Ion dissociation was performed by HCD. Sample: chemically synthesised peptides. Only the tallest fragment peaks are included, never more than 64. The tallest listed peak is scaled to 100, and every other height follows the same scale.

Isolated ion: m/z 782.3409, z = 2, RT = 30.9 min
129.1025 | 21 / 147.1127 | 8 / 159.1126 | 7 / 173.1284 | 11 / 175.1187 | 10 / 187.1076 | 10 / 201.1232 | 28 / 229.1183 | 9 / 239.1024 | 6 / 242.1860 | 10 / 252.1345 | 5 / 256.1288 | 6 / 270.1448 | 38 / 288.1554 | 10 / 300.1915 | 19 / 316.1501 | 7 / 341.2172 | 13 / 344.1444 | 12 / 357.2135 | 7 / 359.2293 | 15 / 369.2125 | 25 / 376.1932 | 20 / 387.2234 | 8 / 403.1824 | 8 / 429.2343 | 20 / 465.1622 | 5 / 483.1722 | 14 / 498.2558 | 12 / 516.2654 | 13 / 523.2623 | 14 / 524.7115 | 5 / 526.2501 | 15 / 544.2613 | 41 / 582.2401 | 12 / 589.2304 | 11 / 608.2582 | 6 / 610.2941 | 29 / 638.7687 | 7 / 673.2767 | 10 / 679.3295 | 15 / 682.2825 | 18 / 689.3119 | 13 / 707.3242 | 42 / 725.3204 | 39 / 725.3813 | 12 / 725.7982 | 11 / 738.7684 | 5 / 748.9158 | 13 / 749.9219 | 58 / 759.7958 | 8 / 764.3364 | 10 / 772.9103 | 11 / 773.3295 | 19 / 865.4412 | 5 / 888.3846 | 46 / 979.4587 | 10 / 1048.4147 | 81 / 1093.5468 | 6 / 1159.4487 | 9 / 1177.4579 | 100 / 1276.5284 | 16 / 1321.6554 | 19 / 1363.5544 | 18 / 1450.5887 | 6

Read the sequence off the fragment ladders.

From precursor m/z 782.3409 and charge 2+, the neutral mass comes to 1562.667 Da.

Reading from the C-terminal end, the y series starts at water plus a proton (19.018):
y1 175.1187: +156.1009 = R
y3 376.1932: +201.0745 = possibly N + S
y4 523.2623: +147.0691 = F
y5 610.2941: +87.0318 = S
y6 725.3204: +115.0263 = D
y7 888.3846: +163.0642 = Y
y8 1048.4147: +160.0301 = C(+57.02)
y9 1177.4579: +129.0432 = E
y10 1276.5284: +99.0705 = V
y11 1363.5544: +87.0260 = S
y12 1450.5887: +87.0343 = S
MH+ - last y ion: 113.09 = L/I

For the b series, read from the N-terminus and start from a proton (1.007):
b2 201.1232: +200.1159 = possibly L/I + S, or T + V
b3 288.1554: +87.0322 = S
b4 387.2234: +99.0680 = V
b5 516.2654: +129.0420 = E

Reading, N- to C-terminus: LSSVEC[Carbamidomethyl]YDSF[gap 201.0745]R (unresolved stretches are given as masses). L stands for leucine or isoleucine, which have the same mass.

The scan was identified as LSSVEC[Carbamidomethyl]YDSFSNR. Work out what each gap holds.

Gap 201.0745 -> SN (201.075)
Whole peptide: calculated 1562.667 Da, measured 1562.667.

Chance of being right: 99%
Assignments: 175.12 (y1); 376.19 (y3); 523.26 (y4); 610.29 (y5); 725.32 (y6); 888.38 (y7); 1048.41 (y8); 524.71 (y8++); 1177.46 (y9); 589.23 (y9++); 1276.53 (y10); 638.77 (y10++); 1363.55 (y11); 682.28 (y11++); 1450.59 (y12); 725.80 (y12++); 201.12 (b2); 288.16 (b3); 387.22 (b4); 516.27 (b5); 1159.45 (y9-H2O); 673.28 (y11-H2O++); 270.14 (b3-H2O); 369.21 (b4-H2O); 498.26 (b5-H2O); 173.13 (a2); 359.23 (a4); 773.33 (parent-H2O++); 159.11 (internal-SV-CO); 187.11 (internal-SV); 229.12 (internal-VE); 316.15 (internal-SVE); 403.18 (internal-SSVE)